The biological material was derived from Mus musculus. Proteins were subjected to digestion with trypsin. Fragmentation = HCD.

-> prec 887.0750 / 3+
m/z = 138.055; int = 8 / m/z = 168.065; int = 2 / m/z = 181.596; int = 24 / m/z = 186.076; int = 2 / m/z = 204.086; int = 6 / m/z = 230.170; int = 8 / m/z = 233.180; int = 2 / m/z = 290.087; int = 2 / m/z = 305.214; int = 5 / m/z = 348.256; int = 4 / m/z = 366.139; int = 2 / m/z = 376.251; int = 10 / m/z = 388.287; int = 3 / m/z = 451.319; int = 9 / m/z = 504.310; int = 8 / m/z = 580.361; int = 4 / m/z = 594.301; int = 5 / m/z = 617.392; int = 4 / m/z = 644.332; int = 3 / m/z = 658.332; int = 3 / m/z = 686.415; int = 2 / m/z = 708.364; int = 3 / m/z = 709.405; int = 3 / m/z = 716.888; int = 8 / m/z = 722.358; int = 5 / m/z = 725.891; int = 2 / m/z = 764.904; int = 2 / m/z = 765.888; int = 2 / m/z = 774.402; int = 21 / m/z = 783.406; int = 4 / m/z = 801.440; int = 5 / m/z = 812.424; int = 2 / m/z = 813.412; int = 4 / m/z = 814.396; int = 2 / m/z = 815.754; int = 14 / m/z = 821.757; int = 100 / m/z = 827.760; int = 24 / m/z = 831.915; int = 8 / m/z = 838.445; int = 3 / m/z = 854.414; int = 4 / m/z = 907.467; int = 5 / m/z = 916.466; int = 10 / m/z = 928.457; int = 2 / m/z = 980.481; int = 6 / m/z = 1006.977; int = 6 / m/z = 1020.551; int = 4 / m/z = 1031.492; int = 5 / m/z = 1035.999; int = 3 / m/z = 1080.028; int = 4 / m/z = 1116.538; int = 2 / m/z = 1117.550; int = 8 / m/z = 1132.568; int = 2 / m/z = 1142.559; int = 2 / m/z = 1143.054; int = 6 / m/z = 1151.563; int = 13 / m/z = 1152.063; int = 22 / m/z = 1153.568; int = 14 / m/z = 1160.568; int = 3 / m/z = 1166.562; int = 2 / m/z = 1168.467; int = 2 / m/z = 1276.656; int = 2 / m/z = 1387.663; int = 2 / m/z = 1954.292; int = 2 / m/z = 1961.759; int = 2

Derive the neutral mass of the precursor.
The m/z less the proton mass (1.00728), all multiplied by 3, is 2658.203 Da.

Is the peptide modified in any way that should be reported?
Yes, the peptide is modified: a TMTpro tag on the N-terminus, phosphorylation on S4, phosphorylation on S12 and a TMTpro tag on K16.

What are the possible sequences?
[TMTpro]-AQIS[Phospho]DDDRQQLS[Phospho]EEEK[TMTpro] (near certain, 99%)

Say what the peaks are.
y_1 +K[TMTpro] = 451.319, y_2 +E = 580.361, y_3 +E = 709.405, y_4 +E = 838.445, b_1 +[TMTpro]-A = 376.251, b_2 +Q = 504.310, b_3 +I = 617.392, y_5-H3PO4 = 907.467, y_6-H3PO4 = 1020.551, y_9-H3PO4^2 = 716.888, y_10-H3PO4^2 = 774.402, y_11-H3PO4^2 = 831.915, b_4-H3PO4 = 686.415, b_5-H3PO4 = 801.440, b_6-H3PO4 = 916.466, b_7-H3PO4 = 1031.492, b_8-H3PO4^2 = 594.301, b_9-H3PO4^2 = 658.332, b_10-H3PO4^2 = 722.358, a_1 = 348.256, p-H3PO4^3 = 854.414, tag ion = 305.214

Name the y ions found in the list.
y1, y2, y3 and y4.

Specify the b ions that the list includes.
b1, b2 and b3.

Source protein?
RNA polymerase-associated protein LEO1 (Leo1, Q5XJE5), residues 195 to 210.

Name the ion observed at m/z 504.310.
The ion b_2 gives the peak at m/z 504.310; it corresponds to the first 2 residues (AQ), charge 1+.